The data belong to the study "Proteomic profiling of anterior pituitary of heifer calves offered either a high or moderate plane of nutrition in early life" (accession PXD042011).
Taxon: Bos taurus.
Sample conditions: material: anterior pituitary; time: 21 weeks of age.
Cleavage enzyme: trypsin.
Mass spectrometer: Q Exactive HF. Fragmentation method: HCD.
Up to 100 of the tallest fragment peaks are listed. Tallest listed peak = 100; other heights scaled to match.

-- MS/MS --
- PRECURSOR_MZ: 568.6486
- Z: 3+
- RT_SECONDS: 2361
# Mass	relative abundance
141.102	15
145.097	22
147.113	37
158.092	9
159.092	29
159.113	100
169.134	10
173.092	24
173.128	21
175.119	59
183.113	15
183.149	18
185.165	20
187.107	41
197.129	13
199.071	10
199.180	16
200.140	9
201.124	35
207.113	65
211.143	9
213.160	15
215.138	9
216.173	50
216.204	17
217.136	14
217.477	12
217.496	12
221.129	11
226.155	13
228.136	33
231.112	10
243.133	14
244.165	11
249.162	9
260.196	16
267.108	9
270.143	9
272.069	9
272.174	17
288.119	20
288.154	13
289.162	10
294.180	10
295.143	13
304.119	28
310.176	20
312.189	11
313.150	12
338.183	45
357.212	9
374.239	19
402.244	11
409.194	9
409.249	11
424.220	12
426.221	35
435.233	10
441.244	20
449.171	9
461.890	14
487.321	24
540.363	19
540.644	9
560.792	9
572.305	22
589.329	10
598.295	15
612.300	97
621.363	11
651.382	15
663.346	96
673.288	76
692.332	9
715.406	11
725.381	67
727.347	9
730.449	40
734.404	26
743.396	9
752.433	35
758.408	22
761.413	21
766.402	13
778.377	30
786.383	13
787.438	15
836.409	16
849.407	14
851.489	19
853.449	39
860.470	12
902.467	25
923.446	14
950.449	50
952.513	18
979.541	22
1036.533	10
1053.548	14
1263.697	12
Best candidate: KPSQPITVQIWNHR
Posterior probability: 0.99
Molecular formula: C77H122N24O20
Theoretical neutral mass: 1702.9267 Da
Error: -1.6 ppm
Backbone bonds with an ion: 9 of 13
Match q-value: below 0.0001
Source protein: Calpain-5 (CAPN5, F1MQD1)
Measured neutral mass: 1702.924 Da
Stretches of unproven order: K1-P2, S3-Q4, P5-I6, N12-H13
Matched peaks: {"158.092": "y1-NH3", "159.092": "imm(W)", "175.119": "y1", "221.129": "b4 2+", "226.155": "b2", "294.180": "PIT-H2O internal", "312.189": "PIT internal", "313.150": "PSQ internal", "409.194": "y3-NH3", "424.220": "b4-NH3", "426.221": "y3", "441.244": "b4", "612.300": "y4", "651.382": "b6", "725.381": "y5", "752.433": "b7", "836.409": "y6-NH3", "851.489": "b8", "853.449": "y6", "952.513": "y7", "979.541": "b9", "1036.533": "y8-NH3", "1053.548": "y8", "1263.697": "y10"}